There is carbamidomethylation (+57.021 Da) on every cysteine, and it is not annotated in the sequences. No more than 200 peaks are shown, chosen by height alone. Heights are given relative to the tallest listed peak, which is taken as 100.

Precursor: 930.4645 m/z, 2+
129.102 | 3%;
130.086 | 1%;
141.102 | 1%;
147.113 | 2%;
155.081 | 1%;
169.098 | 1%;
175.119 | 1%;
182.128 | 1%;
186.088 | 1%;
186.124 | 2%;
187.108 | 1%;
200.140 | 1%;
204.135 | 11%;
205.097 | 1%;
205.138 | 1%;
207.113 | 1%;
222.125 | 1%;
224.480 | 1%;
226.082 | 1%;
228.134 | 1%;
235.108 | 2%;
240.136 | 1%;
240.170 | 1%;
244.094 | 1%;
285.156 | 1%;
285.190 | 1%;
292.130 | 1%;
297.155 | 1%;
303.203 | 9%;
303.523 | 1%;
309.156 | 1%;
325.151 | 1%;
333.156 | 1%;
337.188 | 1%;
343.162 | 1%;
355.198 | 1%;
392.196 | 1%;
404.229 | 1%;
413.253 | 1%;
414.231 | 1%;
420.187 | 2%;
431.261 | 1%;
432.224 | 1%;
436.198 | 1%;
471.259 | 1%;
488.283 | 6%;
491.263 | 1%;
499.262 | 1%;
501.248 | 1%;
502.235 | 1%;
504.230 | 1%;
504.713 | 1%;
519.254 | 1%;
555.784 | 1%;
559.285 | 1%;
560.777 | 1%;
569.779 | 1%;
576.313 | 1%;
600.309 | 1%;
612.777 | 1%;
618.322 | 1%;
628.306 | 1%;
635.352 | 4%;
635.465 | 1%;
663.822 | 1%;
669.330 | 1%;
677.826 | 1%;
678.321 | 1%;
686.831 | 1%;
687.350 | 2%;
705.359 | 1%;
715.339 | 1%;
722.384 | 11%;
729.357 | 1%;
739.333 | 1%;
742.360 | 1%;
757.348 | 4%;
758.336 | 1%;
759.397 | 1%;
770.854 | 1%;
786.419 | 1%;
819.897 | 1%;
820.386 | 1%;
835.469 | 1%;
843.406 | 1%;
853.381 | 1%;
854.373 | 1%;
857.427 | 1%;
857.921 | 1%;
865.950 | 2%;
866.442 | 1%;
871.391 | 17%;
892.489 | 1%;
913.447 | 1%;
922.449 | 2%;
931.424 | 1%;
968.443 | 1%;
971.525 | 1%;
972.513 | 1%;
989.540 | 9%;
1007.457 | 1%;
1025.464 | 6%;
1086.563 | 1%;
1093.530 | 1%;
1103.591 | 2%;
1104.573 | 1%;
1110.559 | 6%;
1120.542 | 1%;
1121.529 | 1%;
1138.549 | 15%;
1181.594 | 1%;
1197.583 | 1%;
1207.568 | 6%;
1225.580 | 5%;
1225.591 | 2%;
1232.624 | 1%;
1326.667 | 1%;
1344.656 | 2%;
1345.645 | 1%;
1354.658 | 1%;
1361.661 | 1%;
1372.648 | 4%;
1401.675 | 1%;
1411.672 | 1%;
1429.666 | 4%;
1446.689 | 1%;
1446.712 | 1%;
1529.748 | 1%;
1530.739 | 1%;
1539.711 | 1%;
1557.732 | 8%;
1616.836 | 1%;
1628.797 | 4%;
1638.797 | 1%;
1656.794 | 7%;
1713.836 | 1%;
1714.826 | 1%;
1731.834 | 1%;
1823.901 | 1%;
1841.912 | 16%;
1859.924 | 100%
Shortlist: {"ENVREENPGISFGQVGK": "confident"}
Molecular formula: C79H126N24O28
Matched intensity: 85%
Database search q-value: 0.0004
Organism: Verticillium dahliae
Measured neutral mass: 1858.914 Da
Order not fixed by the main ion series: none
Labelled peaks: [(129.10, "y1-H2O"), (130.09, "y1-NH3"), (147.11, "y1"), (155.08, "int. PG"), (186.09, "int. GQ"), (186.12, "y2-H2O"), (187.11, "y2-NH3"), (200.14, "int. QV-CO"), (204.14, "y2"), (205.10, "int. FG"), (205.14, "y2 iso1"), (207.11, "int. SF-CO"), (226.08, "b2-H2O"), (228.13, "int. QV"), (235.11, "int. SF"), (244.09, "b2"), (285.16, "int. GQV"), (285.19, "y3-H2O"), (292.13, "int. SFG"), (303.20, "y3"), (325.15, "b3-H2O"), (333.16, "int. FGQ"), (343.16, "b3"), (355.20, "int. PGIS"), (413.25, "y4-H2O"), (414.23, "y4-NH3"), (420.19, "int. SFGQ"), (431.26, "y4"), (432.22, "int. FGQV"), (471.26, "y5-NH3"), (488.28, "y5"), (499.26, "b4"), (504.23, "b9-H2O²⁺"), (559.29, "int. PGISFG"), (560.78, "b10-H2O²⁺"), (569.78, "b10²⁺"), (600.31, "a5"), (618.32, "y6-NH3"), (628.31, "b5"), (635.35, "y6"), (677.83, "b12-H2O²⁺"), (678.32, "b12-H2O²⁺ iso1"), (686.83, "b12²⁺"), (705.36, "y7-NH3"), (715.34, "b13²⁺"), (722.38, "y7"), (729.36, "a6"), (739.33, "b6-H2O"), (757.35, "b6"), (770.85, "b14-NH3²⁺"), (819.90, "b15-H2O²⁺"), (820.39, "b15-NH3²⁺"), (835.47, "y8"), (853.38, "b7-H2O"), (854.37, "b7-NH3"), (865.95, "y16²⁺"), (871.39, "b7"), (892.49, "y9"), (968.44, "b8"), (971.53, "y10-H2O"), (972.51, "y10-NH3"), (989.54, "y10"), (1007.46, "b9-H2O"), (1025.46, "b9"), (1086.56, "y11-NH3"), (1103.59, "y11"), (1110.56, "a10"), (1120.54, "b10-H2O"), (1121.53, "b10-NH3"), (1138.55, "b10"), (1197.58, "a11"), (1207.57, "b11-H2O"), (1225.58, "b11"), (1232.62, "y12"), (1344.66, "y13-NH3"), (1361.66, "y13"), (1372.65, "b12"), (1401.68, "a13"), (1411.67, "b13-H2O"), (1429.67, "b13"), (1539.71, "b14-H2O"), (1557.73, "b14"), (1616.84, "y15"), (1628.80, "a15"), (1638.80, "b15-H2O"), (1656.79, "b15"), (1859.92, "precursor")]

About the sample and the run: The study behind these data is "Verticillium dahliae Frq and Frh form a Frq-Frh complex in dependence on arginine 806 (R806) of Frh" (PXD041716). Organism of origin: Verticillium dahliae JR2. Sample conditions: strain: JR2; material: mycelium; medium: simulated xylem medium; time: 2 days; extract: GFP pull-down eluate. enzyme=trypsin. The mass spectrometer used for acquisition was Q Exactive HF. Note that fragments of known charge are reported as if singly charged.